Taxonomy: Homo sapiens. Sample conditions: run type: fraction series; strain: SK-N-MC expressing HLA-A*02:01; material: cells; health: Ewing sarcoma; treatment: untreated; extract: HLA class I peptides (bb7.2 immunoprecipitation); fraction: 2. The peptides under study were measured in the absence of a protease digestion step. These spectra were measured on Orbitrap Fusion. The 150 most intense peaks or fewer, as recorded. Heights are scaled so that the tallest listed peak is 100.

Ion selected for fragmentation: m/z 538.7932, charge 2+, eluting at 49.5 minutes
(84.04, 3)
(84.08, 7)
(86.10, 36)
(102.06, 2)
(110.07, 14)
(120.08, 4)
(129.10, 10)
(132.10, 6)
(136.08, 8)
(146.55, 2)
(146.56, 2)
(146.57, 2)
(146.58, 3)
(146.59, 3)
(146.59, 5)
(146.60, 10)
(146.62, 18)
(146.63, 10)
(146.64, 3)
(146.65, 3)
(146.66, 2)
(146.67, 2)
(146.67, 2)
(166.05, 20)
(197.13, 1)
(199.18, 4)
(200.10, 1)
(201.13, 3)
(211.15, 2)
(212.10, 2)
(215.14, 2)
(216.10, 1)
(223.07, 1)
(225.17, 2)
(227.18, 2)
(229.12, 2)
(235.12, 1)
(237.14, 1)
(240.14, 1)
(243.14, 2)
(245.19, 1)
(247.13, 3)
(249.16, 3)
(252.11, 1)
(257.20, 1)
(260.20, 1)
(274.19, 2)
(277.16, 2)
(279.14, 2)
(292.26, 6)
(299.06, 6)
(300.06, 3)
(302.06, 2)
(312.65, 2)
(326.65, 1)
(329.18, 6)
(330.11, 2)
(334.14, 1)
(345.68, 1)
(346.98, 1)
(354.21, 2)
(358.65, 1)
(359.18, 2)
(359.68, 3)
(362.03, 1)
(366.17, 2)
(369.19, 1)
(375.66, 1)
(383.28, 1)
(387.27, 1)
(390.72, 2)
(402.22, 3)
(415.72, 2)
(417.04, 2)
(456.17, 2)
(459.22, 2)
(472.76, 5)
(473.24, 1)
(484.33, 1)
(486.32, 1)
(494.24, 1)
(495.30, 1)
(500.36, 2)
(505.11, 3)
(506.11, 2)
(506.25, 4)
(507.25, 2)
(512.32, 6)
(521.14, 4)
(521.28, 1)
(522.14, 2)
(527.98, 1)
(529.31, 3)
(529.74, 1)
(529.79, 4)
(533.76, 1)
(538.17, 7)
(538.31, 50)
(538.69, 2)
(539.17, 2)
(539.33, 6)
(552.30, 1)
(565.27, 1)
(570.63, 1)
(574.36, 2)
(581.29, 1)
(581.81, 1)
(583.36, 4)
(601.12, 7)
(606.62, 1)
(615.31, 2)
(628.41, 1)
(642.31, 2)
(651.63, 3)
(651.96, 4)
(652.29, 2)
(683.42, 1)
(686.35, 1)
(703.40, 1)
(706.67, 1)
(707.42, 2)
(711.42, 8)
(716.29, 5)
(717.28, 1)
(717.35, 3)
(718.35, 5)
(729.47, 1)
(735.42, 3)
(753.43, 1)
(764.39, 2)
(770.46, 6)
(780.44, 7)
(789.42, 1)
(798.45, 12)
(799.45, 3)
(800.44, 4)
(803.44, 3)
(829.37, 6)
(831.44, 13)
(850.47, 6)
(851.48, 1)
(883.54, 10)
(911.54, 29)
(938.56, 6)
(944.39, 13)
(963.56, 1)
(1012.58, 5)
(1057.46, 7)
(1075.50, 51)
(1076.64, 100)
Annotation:
y1 +M(ox)	166.05
y2 +L	279.14
y3 +S	366.17
y4 +Q	494.24
y5 +A	565.27
b3 +RLL	383.28
b4 +E	512.32
b5 +A	583.36
b6 +Q	711.42
b7 +S	798.45
b8 +L	911.54
y2-CH4SO	215.14
b4-NH3	495.30
b7-H2O	780.44
b7-H2O++	390.72
a4	484.33
a6	683.42
a7	770.46
a8	883.54
p-H2O++	529.79
int(QSL)	329.18
Imm-E-H2O	84.04
Imm-L/I	86.10
Imm-E	102.06
Possible sequences:
* RLLEAQSLM(ox)	99%
Precursor mass error: +2.1 ppm
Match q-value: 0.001
Source protein: SCL-interrupting locus protein (STIL, Q15468)
Residues the ladder does not order: R1-L3